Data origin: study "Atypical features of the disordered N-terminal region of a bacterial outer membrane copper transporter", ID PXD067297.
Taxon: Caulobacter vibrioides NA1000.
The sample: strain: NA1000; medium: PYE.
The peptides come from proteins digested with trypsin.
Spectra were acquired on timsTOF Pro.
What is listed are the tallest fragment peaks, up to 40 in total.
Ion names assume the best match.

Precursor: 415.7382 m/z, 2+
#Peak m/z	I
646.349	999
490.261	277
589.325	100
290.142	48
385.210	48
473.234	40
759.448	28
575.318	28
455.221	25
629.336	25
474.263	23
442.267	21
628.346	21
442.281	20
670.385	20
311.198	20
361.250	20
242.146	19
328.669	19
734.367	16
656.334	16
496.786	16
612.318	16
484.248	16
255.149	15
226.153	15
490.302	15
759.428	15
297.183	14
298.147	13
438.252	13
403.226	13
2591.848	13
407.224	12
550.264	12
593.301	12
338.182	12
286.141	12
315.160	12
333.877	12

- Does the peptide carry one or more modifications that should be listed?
  The answer is no.

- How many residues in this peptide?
  8 residues in total.

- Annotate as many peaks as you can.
  y2 (290.142) | y3 (403.226) | y4 (490.261) | y5 (589.325) | y6 (646.349) | y7 (759.428) | b3 (242.146) | y3-H2O (385.210) | y4-NH3 (473.234) | y6-H2O (628.346) | y6-NH3²⁺ (315.160) | p-NH3²⁺ (407.224)

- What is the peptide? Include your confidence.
  ALGVSLDR, 99%

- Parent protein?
  Dihydrolipoyl dehydrogenase (CCNA_01805, A0A0H3C955), residues 285 to 292.

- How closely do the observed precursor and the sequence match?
  From the calculated m/z, 415.7402, an error of -4.7 ppm follows.

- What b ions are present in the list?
  b3.

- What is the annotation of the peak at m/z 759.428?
  Peak at m/z 759.428, assigned y7: the last 7 residues (LGVSLDR), charge 1+.